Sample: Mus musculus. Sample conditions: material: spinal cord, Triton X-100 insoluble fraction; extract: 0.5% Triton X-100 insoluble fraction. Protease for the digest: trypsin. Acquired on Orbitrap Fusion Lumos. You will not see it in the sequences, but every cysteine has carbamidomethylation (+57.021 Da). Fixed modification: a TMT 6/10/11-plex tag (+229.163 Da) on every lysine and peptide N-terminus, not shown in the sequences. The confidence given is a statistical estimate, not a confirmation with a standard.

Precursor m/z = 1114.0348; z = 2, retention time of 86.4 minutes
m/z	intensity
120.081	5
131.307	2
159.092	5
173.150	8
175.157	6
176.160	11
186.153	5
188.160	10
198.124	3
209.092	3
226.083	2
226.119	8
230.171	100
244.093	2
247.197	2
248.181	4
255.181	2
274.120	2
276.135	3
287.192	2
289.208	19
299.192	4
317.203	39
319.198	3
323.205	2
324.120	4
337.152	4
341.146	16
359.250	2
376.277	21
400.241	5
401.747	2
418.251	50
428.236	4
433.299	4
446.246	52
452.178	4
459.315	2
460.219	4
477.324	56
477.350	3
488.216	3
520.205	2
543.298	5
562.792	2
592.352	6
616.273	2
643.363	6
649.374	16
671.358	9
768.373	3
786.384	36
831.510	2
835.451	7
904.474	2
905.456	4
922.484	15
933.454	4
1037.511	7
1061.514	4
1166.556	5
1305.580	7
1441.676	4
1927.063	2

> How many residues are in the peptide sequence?
Residue count: 15.

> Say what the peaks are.
230.171: whole tag
477.324: y2
446.246: b2
418.251: a2
317.203: b1
786.384: b5
376.277: y1
289.208: a1
649.374: y4
341.146: PQD internal
922.484: y6
671.358: b4
226.119: PQ internal
1037.511: y7
835.451: y5
1305.580: b9
643.363: a4
592.352: y3
120.081: imm F
1166.556: y8
159.092: imm W
543.298: b3
933.454: b6
428.236: b2-H2O
905.456: y6-NH3
1061.514: b7
1441.676: y10
488.216: PQDF internal
768.373: b5-H2O
198.124: PQ-CO internal
276.135: FQ internal
520.205: DFQE internal
274.120: SW internal
459.315: y2-H2O
359.250: y1-NH3
244.093: QD internal
616.273: PQDFQ internal
904.474: y6-H2O

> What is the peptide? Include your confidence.
#1 SEPQDFQEDSWGDTK 99%

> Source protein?
Microtubule-associated protein 1A (Map1a, Q9QYR6), residues 1014 to 1028.